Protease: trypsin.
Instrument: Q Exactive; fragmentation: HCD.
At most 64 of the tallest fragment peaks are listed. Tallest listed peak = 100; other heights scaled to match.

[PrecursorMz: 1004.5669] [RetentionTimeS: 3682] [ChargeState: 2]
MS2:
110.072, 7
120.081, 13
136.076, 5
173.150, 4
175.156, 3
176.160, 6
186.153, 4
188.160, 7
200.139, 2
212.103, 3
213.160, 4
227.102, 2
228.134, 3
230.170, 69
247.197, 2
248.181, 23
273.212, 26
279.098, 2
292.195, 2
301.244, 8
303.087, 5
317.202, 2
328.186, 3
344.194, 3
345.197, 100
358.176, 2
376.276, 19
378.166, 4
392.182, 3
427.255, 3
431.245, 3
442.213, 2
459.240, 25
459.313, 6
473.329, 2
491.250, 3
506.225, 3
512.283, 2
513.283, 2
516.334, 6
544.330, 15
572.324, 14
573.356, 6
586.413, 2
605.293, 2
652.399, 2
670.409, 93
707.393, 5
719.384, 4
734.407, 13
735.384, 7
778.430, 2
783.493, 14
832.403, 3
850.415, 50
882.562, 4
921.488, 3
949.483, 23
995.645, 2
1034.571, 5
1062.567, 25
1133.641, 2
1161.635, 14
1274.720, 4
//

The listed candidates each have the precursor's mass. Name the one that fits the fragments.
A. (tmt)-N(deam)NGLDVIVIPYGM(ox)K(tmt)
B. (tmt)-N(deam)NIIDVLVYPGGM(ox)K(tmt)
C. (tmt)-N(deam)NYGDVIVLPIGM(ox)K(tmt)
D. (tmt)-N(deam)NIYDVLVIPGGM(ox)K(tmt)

Choose D, (tmt)-N(deam)NIYDVLVIPGGM(ox)K(tmt). b and y ions with a match: 3 for A, 6 for B, 3 for C and 11 for D.

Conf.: 0.95
Assigned peaks:
y1	376.28
y5	734.41
b1	345.20
b2	459.24
b3	572.32
b4	735.38
b5	850.42
b6	949.48
b7	1062.57
b8	1161.64
b9	1274.72
y2-CH4SO	459.31
y3-CH4SO	516.33
y4-CH4SO	573.36
y5-CH4SO	670.41
y6-CH4SO	783.49
y7-CH4SO	882.56
y8-CH4SO	995.65
b2-NH3	442.21
b5-H2O	832.40
a1	317.20
a2	431.25
a3	544.33
a4	707.39
a6	921.49
a7	1034.57
a8	1133.64
NI-CO internal	200.14
PGG internal	212.10
VL internal	213.16
NI internal	228.13
YD internal	279.10
DVL internal	328.19
YDV internal	378.17
IYD internal	392.18
DVLV internal	427.26
IYDV internal	491.25
NIYD internal	506.23
Y immonium	136.08
tag ion	230.17